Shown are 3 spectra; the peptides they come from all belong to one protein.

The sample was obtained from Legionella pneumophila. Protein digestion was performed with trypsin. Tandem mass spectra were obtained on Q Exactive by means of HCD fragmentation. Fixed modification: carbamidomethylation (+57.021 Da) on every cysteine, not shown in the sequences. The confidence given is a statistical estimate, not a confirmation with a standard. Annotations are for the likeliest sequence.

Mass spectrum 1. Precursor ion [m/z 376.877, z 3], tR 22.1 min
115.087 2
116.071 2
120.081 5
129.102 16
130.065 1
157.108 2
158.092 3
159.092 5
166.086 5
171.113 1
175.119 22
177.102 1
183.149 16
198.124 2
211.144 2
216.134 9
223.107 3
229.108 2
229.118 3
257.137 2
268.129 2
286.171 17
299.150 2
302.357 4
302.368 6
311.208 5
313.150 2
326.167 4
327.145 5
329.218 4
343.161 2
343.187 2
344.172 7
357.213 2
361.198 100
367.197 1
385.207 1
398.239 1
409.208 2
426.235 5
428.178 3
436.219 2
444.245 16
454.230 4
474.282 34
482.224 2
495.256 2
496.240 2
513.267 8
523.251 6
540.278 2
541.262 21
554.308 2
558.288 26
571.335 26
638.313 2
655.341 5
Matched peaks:
- 361.198: y2
- 474.282: y3
- 558.288: b5
- 571.335: y4
- 175.119: y1
- 541.262: b5-17
- 286.171: y4(2+)
- 444.245: b4
- 183.149: internal PI-28
- 216.134: b2
- 344.172: y2-17
- 159.092: imm(W)
- 426.235: b4-18
- 655.341: b6
- 311.208: b3-18
- 329.218: b3
- 158.092: y1-17
- 229.118: internal LD
- 198.124: b2-18
- 357.213: internal KLD
- 343.161: internal LDN
- 211.144: internal PI
- 638.313: b6-17
- 157.108: y1-18
- 540.278: b5-18
- 343.187: y2-18
- 554.308: y4-17
Likeliest peptide: SKLDNPIWR
Confidence in the match: 98%

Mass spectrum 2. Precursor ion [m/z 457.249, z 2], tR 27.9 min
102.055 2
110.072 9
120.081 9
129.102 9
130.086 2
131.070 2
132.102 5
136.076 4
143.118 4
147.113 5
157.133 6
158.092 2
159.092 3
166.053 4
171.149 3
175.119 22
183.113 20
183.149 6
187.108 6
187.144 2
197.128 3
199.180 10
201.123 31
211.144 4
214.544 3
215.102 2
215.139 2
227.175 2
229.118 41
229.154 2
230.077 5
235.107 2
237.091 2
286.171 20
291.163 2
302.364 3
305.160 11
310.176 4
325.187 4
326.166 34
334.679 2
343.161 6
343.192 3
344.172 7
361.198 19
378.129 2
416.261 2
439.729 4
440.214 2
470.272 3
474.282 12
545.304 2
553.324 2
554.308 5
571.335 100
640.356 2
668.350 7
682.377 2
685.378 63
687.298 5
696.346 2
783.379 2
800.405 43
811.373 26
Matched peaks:
- 571.335: y4
- 685.378: y5
- 800.405: y6
- 229.118: b2
- 201.123: a2
- 175.119: y1
- 286.171: y4(2+)
- 361.198: y2
- 474.282: y3
- 344.172: y2-17
- 668.350: y5-17
- 343.161: b3
- 183.149: internal PI-28
- 554.308: y4-17
- 230.077: internal DN
- 325.187: internal NPI
- 211.144: internal PI
- 343.192: y5(2+)
- 159.092: imm(W)
- 783.379: y6-17
- 440.214: b4
- 334.679: y5-17(2+)
- 553.324: y4-18
- 158.092: y1-17
Likeliest peptide: LDNPIWR
Confidence in the match: 99%

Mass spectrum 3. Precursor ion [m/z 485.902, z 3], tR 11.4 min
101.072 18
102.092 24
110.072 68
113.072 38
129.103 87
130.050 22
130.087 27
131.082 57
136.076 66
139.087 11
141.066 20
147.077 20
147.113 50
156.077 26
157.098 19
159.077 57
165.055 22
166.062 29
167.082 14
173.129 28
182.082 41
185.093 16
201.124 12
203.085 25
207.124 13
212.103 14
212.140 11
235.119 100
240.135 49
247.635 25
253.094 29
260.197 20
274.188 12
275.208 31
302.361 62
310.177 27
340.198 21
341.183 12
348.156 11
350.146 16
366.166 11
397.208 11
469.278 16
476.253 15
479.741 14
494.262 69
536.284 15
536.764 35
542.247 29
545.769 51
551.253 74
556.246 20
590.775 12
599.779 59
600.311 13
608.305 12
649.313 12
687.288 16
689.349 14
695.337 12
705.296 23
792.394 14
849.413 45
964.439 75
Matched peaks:
- 235.119: internal PH
- 129.103: y1-18
- 964.439: y9
- 551.253: y10(2+)
- 494.262: y4
- 110.072: imm(H)
- 136.076: imm(Y)
- 599.779: y11(2+)
- 159.077: b2
- 131.082: a2
- 147.113: y1
- 240.135: b3-18
- 849.413: y8
- 542.247: y10-18(2+)
- 253.094: internal HD
- 173.129: internal TV-28
- 130.087: y1-17
- 310.177: y2
- 247.635: y4(2+)
- 147.077: y2-17(2+)
- 141.066: b2-18
- 157.098: internal PS-28
- 350.146: internal PHD
- 185.093: internal PS
- 476.253: y4-18
- 212.103: internal NP
- 792.394: y7
- 167.082: internal PS-18
- 207.124: internal PH-28
- 201.124: internal TV
- 695.337: y6
- 590.775: y11-18(2+)
- 649.313: y12(2+)
- 608.305: y5
- 397.208: y3
- 348.156: internal PSY
Likeliest peptide: GTVPHDGPSNPSYK
Confidence in the match: 99%

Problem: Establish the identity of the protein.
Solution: Cytochrome d ubiquinol oxidase subunit II (cydB, A0AAN5PHH7).

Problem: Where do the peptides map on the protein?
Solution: SKLDNPIWR (109-117), LDNPIWR (111-117), GTVPHDGPSNPSYK (234-247).

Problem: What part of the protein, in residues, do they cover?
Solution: The peptides cover 23 of the 378 residues, i.e. 6%.